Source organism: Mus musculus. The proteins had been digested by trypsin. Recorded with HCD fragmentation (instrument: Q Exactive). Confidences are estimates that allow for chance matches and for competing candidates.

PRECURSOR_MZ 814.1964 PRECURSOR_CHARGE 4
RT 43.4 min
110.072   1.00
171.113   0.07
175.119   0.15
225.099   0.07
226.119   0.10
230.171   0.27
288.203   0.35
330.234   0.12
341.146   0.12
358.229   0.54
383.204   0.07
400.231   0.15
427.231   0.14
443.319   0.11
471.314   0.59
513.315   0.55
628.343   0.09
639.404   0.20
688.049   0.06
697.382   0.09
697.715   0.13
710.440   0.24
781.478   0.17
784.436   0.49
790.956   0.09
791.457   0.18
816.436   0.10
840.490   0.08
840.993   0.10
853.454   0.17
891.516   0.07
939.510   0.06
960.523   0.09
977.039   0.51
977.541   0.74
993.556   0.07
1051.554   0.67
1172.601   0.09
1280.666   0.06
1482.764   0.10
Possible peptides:
* [TMT6plex]-QLPAAAPDK[TMT6plex]TEVTGDHIPTPQDLPQR (confidence 0.99)
PTMs: a TMT 6/10/11-plex tag on the N-terminus and a TMT 6/10/11-plex tag on K9
Molecular formula: C137[13C]8H235N37[15N]2O45
Error: +1.7 ppm
Share of listed intensity explained: 82%
Source protein: cAMP-regulated phosphoprotein 19 (Arpp19, P56212)
Protein positions: 76-101
Taxon: Mus musculus
Peak labels: 110.072 (imm(H)), 175.119 (y1), 226.119 (int PQ), 230.171 (tag ion), 330.234 (a1), 341.146 (int PQD), 358.229 (b1), 383.204 (y3-NH3), 400.231 (y3), 427.231 (y7^2+), 443.319 (a2), 471.314 (b2), 513.315 (y4), 628.343 (y5), 639.404 (b4), 697.382 (b16^3+), 697.715 (b16^3+ M+1), 710.440 (b5), 781.478 (b6), 790.956 (b11^2+), 791.457 (b11^2+ M+1), 840.490 (b12^2+), 840.993 (b12^2+ M+1), 853.454 (y7), 977.039 (b15^2+), 977.541 (b15^2+ M+1), 993.556 (b8), 1051.554 (y9)